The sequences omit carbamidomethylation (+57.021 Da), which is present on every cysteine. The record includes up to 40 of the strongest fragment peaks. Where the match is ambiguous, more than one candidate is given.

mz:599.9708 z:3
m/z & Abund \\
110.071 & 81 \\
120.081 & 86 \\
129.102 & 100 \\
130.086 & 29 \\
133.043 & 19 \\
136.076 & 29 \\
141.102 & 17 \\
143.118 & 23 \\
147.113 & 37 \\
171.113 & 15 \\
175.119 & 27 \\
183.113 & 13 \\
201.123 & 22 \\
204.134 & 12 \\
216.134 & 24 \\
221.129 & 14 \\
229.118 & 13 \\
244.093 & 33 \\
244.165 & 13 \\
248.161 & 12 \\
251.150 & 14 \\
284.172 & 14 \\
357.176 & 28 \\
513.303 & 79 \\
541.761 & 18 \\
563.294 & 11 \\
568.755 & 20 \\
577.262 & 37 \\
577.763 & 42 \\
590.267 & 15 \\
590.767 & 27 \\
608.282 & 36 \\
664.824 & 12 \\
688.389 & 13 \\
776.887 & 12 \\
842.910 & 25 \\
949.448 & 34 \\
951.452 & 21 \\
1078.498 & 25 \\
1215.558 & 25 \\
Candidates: {"IDQLIHEFSHCGLTK": "99%"}
Calculated monoisotopic mass: 1796.8880 Da | Error: +1.5 ppm | Bond coverage: 9 of 14 | From protein: Oxygen-regulated protein 1 (RP1, Q8MJ05) | Residues: 641-655 | Measured neutral mass: 1796.891 Da
Peak assignments:
ion	m/z
y1-H2O	129.102
F immonium	120.081
H immonium	110.071
y1	147.113
y10^2+	608.282
y8	949.448
internal DQ	244.093
y1-NH3	130.086
b3	357.176
y14^2+	842.910
y9	1078.498
y10	1215.558
internal GL-CO	143.118
a2	201.123
C(cam) immonium	133.043
internal GL	171.113
internal IH	251.150
b2	229.118
y13-NH3^2+	776.887
y2	248.161
y11^2+	664.824

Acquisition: The sample under study is from Bos taurus. The sample: material: rod outer segment membranes. For digestion, trypsin was used. Mass spectrometer: Orbitrap Exploris 480. Fragmentation method: HCD.